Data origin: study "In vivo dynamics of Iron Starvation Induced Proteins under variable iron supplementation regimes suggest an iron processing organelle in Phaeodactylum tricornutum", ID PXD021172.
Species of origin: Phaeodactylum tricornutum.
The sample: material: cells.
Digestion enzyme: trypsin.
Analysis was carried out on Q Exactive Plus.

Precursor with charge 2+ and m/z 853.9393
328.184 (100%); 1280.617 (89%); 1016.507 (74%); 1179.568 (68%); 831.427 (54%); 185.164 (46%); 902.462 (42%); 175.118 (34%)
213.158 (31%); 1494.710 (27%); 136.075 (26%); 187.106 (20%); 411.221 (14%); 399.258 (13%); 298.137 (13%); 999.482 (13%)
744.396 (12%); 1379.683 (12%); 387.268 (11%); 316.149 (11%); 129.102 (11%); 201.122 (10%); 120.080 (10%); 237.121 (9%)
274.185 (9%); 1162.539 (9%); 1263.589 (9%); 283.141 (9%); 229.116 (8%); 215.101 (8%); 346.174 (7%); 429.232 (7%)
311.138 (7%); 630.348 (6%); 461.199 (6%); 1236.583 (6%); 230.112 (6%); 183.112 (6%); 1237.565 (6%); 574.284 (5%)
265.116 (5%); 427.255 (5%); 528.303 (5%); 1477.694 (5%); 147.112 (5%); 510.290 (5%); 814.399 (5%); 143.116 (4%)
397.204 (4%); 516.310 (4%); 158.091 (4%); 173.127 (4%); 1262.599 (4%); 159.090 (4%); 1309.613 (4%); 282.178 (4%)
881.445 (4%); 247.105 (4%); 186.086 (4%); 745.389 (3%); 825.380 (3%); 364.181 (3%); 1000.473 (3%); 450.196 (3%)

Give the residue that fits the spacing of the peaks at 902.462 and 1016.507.
It works out to 114.045, which fits asparagine (N) (residue mass 114.043).

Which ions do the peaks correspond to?
175.12 -> y1; 274.19 -> y2; 387.27 -> y3; 516.31 -> y4; 630.35 -> y5; 744.40 -> y6; 831.43 -> y7; 902.46 -> y8; 1016.51 -> y9; 1179.57 -> y10; 1280.62 -> y11; 1379.68 -> y12; 1494.71 -> y13; 213.16 -> b2; 328.18 -> b3; 427.26 -> b4; 528.30 -> b5; 158.09 -> y1-NH3; 814.40 -> y7-NH3; 999.48 -> y9-NH3; 1162.54 -> y10-NH3; 1262.60 -> y11-H2O; 1263.59 -> y11-NH3; 1477.69 -> y13-NH3; 510.29 -> b5-H2O; 185.16 -> a2; 399.26 -> a4; 173.13 -> int. VT-CO; 183.11 -> int. VT-H2O; 186.09 -> int. NA; 187.11 -> int. DV-CO; 201.12 -> int. VT; 215.10 -> int. DV; 229.12 -> int. LD; 237.12 -> int. TY-CO; 247.11 -> int. TY-H2O; 265.12 -> int. TY; 298.14 -> int. DVT-H2O; 316.15 -> int. DVT; 429.23 -> int. LDVT; 450.20 -> int. TYNA; 136.08 -> imm. Y

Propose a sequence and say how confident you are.
VLDVTYNASNNELVR (very high, 99%)

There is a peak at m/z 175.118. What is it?
You are looking at y1 at m/z 175.118, which corresponds to the last residue (R), charge 1+.

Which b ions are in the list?
b2, b3, b4 and b5.